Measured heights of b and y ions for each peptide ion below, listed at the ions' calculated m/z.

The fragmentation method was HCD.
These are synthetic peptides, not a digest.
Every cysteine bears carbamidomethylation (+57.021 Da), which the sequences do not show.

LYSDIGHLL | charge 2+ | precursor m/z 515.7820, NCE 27
132.102   5 y1
220.137   2 y4²⁺
245.186   3 y2
277.155   28 b2
364.187   4 b3
382.245   4 y3
393.693   1 b7²⁺
439.266   10 y4
450.235   5 b8²⁺
459.240   4 y8²⁺
479.214   3 b4
552.350   11 y5
667.377   10 y6
754.409   100 y7
786.378   5 b7
899.462   6 b8
917.473   23 y8

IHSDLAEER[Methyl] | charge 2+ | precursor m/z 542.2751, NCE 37
189.135   28 y1
251.150   65 b2
318.177   25 y2
338.182   6 b3
447.220   4 y3
453.209   6 b4
485.733   39 y8²⁺
518.257   10 y4
631.341   30 y5
746.368   22 y6
833.400   100 y7
970.459   4 y8

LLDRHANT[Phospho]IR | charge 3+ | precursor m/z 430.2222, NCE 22
175.119   15 y1
227.175   13 b2
288.203   34 y2
318.185   16 b5²⁺
327.652   8 y5²⁺
342.202   3 b3
353.703   13 b6²⁺
396.182   4 y6²⁺
410.725   11 b7²⁺
474.232   14 y7²⁺
501.232   6 b8²⁺
531.746   100 y8²⁺
583.260   7 y4
588.288   80 y9²⁺
635.362   12 b5
654.297   8 y5

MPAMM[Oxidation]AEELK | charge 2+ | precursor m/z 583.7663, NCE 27
147.113   11 y1
229.101   6 b2
260.197   14 y2
300.138   11 b3
389.239   2 y3
434.201   2 y7²⁺
469.720   3 y8²⁺
518.246   100 y9²⁺
578.214   2 b5
589.319   6 y5
736.355   9 y6
867.395   12 y7
907.336   6 b8
938.432   20 y8
1020.420   2 b9
1035.485   22 y9

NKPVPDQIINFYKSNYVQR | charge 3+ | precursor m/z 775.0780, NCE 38
175.119   47 y1
303.178   9 y2
326.177   4 b6²⁺
340.198   20 b3
390.206   7 b7²⁺
402.246   8 y3
439.266   100 b4
446.748   7 b8²⁺
447.743   9 y7²⁺
529.275   5 y8²⁺
565.309   12 y4
602.809   4 y9²⁺
651.346   13 b6
659.831   6 y10²⁺
679.352   25 y5
716.373   5 y11²⁺
766.384   95 y6
779.405   37 b7
892.489   28 b8
894.479   68 y7
942.984   18 y15²⁺
992.518   5 y16²⁺
1005.573   8 b9
1057.542   59 y8
1119.616   6 b10
1204.611   33 y9
1318.654   71 y10
1431.738   42 y11
1544.822   5 y12

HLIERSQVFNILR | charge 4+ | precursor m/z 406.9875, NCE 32
175.119   29 y1
201.147   1 y3²⁺
251.150   34 b2
288.203   52 y2
325.193   4 b5²⁺
364.234   5 b3
368.709   8 b6²⁺
378.224   1 y9³⁺
401.287   22 y3
432.738   100 b7²⁺
482.272   36 b8²⁺
515.330   44 y4
555.806   7 b9²⁺
612.828   6 b10²⁺
662.398   6 y5
736.410   2 b6
864.469   14 b7
963.537   3 b8

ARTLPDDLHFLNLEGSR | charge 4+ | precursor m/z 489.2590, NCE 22
175.119   3 y1
262.151   2 y2
270.169   2 b5²⁺
281.153   6 y5²⁺
319.172   83 y3
327.682   2 b6²⁺
329.193   2 b3
442.277   13 b4
448.215   38 y4
465.246   3 b12³⁺
504.920   3 y13³⁺
510.267   4 b9²⁺
561.299   6 y5
583.801   12 b10²⁺
640.343   21 b11²⁺
650.836   1 y11²⁺
654.357   2 b6
675.342   1 y6
697.365   100 b12²⁺
708.349   2 y12²⁺
753.907   38 b13²⁺
756.876   2 y13²⁺
769.384   4 b7

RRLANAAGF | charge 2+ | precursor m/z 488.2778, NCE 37
166.086   100 y1
223.108   87 y2
249.169   6 b4²⁺
294.145   9 y3
306.190   42 b5²⁺
313.210   5 b2
341.709   55 b6²⁺
377.228   49 b7²⁺
405.738   33 b8²⁺
426.294   3 b3
497.331   5 b4
611.374   8 b5
682.411   15 b6
753.448   6 b7
810.469   4 b8
819.447   4 y8

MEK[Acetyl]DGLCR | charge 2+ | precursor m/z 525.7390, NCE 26
175.119   9 y1
261.090   39 b2
335.150   13 y2
395.697   38 y6²⁺
431.196   27 b3
448.234   5 y3
460.219   17 y7²⁺
505.255   43 y4
546.223   8 b4
603.244   2 b5
620.282   75 y5
790.388   100 y6
919.430   34 y7

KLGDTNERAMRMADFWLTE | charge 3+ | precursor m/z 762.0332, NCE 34
148.060   56 y1
242.186   6 b2
249.108   85 y2
258.145   1 b5²⁺
362.192   3 y3
414.235   5 b4
548.271   2 y4
636.828   4 b11²⁺
695.340   2 y5
737.866   4 b13²⁺
758.368   2 b7
763.866   5 y12²⁺
795.380   100 b14²⁺
868.914   36 b15²⁺
935.932   20 y15²⁺
961.954   52 b16²⁺
993.446   2 y16²⁺
1018.496   24 b17²⁺
1021.957   42 y17²⁺
1078.499   37 y18²⁺

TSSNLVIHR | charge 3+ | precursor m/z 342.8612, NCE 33
156.593   3 y2²⁺
175.119   100 y1
189.087   9 b2
213.135   2 y3²⁺
262.669   3 y4²⁺
312.178   38 y2
390.162   4 b4
425.262   90 y3
503.246   3 b5
524.330   56 y4
637.414   23 y5
751.457   10 y6
838.489   2 y7

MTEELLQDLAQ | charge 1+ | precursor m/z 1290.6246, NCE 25
147.076   4 y1
218.114   4 y2
446.225   3 y4
491.181   21 b4
574.283   44 y5
604.265   55 b5
687.367   24 y6
717.349   62 b6
800.451   8 y7
845.407   39 b7
960.434   100 b8
1073.518   68 b9
1144.555   56 b10

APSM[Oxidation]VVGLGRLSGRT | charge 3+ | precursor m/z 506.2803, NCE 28
169.097   16 b2
256.129   5 b3
373.717   2 y7²⁺
403.165   5 b4
458.770   25 y9²⁺
502.233   5 b5
508.304   48 y10²⁺
557.838   41 y11²⁺
631.356   23 y12²⁺
674.872   100 y13²⁺
723.398   11 y14²⁺

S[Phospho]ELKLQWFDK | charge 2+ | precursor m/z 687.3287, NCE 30
147.113   40 y1
262.140   54 y2
297.048   10 b2
409.208   28 y3
410.132   10 b3
482.766   29 y7²⁺
539.308   71 y8²⁺
595.287   44 y4
603.830   13 y9²⁺
651.311   4 b5
723.346   40 y5
779.370   6 b6
836.430   100 y6
964.525   74 y7
1077.609   12 y8
1227.545   4 b9